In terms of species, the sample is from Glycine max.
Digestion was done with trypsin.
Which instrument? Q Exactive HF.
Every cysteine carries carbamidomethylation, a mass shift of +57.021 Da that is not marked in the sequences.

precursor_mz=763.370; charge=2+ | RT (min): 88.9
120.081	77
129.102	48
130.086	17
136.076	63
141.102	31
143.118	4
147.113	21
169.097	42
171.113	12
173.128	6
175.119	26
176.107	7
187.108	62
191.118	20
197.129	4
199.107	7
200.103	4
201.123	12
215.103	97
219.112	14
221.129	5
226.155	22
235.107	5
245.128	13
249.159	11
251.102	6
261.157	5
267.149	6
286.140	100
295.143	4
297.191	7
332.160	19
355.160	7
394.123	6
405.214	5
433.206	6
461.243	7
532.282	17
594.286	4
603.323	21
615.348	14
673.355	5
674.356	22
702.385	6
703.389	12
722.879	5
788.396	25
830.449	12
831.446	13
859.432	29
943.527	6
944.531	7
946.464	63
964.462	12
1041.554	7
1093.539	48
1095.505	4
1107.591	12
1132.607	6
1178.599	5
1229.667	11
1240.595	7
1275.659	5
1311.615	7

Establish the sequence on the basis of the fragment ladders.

The precursor, m/z 763.370 with charge state 2+, has neutral mass 1524.725 Da.

Starting from water plus a proton (19.018), the y series reads from the C-terminus:
y1 175.119: +156.101 = R
y ion 461.243: +286.124 = a gap that this step does not resolve
y ion 532.282: +71.039 = A
y ion 603.323: +71.041 = A
y ion 674.356: +71.033 = A
y ion 788.396: +114.040 = N
y ion 859.432: +71.036 = A
y ion 946.464: +87.032 = S
y ion 1093.539: +147.075 = F
y ion 1240.595: +147.056 = F
Last y ion to MH+: 285.14 = possibly E + R, or V + W

The b series is read from the N-terminus and starts from a proton (1.007):
b2 215.103: +214.096 = possibly D + V
b3 286.140: +71.037 = A
b4 433.206: +147.066 = F

Together the steps give (214.096 Da)AFFSANAAA(286.124 Da)R, with each open stretch written as its mass.

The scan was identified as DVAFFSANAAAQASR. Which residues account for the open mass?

214.096 = DV (calculated 214.095)
286.124 = QAS (calculated 286.128)
The whole peptide comes to 1524.732 Da, against 1524.725 measured.

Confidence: high, 99%
Peak labels: {"120.081": "immonium F", "143.118": "int VA-CO", "171.113": "int VA", "175.119": "y1", "187.108": "a2", "191.118": "int AF-CO", "200.103": "int AQ", "215.103": "b2", "219.112": "int AF", "235.107": "int FS", "245.128": "y2-NH3", "267.149": "int FF-CO", "286.140": "b3", "295.143": "int FF", "405.214": "a4", "433.206": "b4", "461.243": "y4", "532.282": "y5", "603.323": "y6", "674.356": "y7", "788.396": "y8", "859.432": "y9", "946.464": "y10", "1093.539": "y11", "1240.595": "y12"}